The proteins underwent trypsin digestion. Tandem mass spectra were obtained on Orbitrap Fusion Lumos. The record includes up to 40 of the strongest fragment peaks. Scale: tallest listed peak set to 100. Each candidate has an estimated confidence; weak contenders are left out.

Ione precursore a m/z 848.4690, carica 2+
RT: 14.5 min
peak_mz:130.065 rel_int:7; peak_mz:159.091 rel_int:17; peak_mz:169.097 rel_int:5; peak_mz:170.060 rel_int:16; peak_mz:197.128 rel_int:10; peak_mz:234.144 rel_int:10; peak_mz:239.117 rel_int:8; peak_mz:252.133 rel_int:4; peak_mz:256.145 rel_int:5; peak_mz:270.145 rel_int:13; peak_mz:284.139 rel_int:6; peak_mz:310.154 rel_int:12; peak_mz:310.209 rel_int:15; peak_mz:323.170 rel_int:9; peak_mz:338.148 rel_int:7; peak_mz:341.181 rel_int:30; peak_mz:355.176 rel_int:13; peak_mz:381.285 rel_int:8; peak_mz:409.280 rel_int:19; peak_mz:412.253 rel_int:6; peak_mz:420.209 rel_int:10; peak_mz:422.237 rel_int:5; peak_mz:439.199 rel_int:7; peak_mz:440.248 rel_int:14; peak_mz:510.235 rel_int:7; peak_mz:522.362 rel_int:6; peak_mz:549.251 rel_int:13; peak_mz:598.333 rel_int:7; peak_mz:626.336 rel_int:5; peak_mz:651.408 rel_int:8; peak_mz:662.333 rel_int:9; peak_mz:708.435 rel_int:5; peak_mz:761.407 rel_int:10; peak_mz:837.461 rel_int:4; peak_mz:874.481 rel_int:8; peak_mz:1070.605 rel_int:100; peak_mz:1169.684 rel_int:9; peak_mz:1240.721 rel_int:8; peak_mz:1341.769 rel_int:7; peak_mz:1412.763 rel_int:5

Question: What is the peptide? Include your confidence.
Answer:
#1 WPATAVPVIVIEGESK (confidence 99%)

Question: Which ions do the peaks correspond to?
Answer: {"y10": 1070.605, "int. PATA": 341.181, "int. VPVI": 409.280, "immonium W": 159.091, "int. PATAV": 440.248, "y5": 549.251, "b3": 355.176, "int. PAT": 270.145, "int. VP": 197.128, "y7": 761.407, "y2": 234.144, "y4": 420.209, "y11": 1169.684, "y6": 662.333, "y12": 1240.721, "int. PVIVIE": 651.408, "y8": 874.481, "a6": 598.333, "y13": 1341.769, "int. PVIVI": 522.362, "b2": 284.139, "int. PA": 169.097, "b6": 626.336, "a2": 256.145, "int. PAT-H2O": 252.133}

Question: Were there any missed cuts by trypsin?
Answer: It has none.